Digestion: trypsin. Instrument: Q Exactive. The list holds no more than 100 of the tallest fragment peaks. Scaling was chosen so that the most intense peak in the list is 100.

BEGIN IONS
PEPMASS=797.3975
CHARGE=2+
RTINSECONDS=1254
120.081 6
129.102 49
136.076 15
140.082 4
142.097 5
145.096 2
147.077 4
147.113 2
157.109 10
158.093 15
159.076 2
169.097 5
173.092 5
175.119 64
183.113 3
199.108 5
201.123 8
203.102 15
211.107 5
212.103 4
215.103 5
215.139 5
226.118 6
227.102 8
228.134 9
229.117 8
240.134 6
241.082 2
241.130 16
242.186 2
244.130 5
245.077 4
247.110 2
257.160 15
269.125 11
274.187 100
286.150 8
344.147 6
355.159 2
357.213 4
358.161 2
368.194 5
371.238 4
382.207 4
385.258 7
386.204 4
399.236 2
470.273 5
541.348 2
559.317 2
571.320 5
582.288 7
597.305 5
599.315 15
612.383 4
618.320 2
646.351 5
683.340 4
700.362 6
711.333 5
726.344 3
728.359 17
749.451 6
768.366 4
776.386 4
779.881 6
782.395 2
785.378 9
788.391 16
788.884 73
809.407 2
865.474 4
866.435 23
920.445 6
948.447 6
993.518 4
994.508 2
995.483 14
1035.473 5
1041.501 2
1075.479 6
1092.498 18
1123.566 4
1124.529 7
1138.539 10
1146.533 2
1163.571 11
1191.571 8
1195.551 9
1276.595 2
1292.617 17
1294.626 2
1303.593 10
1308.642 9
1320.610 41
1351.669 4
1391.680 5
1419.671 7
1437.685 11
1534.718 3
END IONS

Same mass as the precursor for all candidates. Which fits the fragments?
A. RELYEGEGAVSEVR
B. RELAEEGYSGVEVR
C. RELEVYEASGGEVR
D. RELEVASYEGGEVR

Choose B, RELAEEGYSGVEVR. Matched b and y ion counts: 10 for A, 23 for B, 10 for C and 10 for D.

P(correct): 99%
Peak annotations: 136.08 -> imm. Y; 157.11 -> y1-H2O; 158.09 -> y1-NH3; 175.12 -> y1; 201.12 -> internal VE-CO; 211.11 -> internal VE-H2O; 226.12 -> internal SGV-H2O; 229.12 -> internal VE; 244.13 -> internal SGV; 257.16 -> y2-NH3; 269.13 -> b2-NH3; 274.19 -> y2; 286.15 -> b2; 371.24 -> a3; 382.21 -> b3-NH3; 386.20 -> y3-NH3; 399.24 -> b3; 470.27 -> b4; 559.32 -> y5; 571.32 -> a5; 582.29 -> b5-NH3; 599.32 -> b5; 646.35 -> y6; 700.36 -> a6; 711.33 -> b6-NH3; 728.36 -> b6; 785.38 -> b7; 788.39 -> precursor-H2O++; 788.88 -> precursor-NH3++; 809.41 -> y7; 866.44 -> y8; 920.45 -> a8; 948.45 -> b8; 995.48 -> y9; 1035.47 -> b9; 1075.48 -> b10-NH3; 1092.50 -> b10; 1124.53 -> y10; 1163.57 -> a11; 1191.57 -> b11; 1195.55 -> y11; 1292.62 -> a12; 1303.59 -> b12-NH3; 1308.64 -> y12; 1320.61 -> b12; 1391.68 -> a13; 1419.67 -> b13; 1437.69 -> y13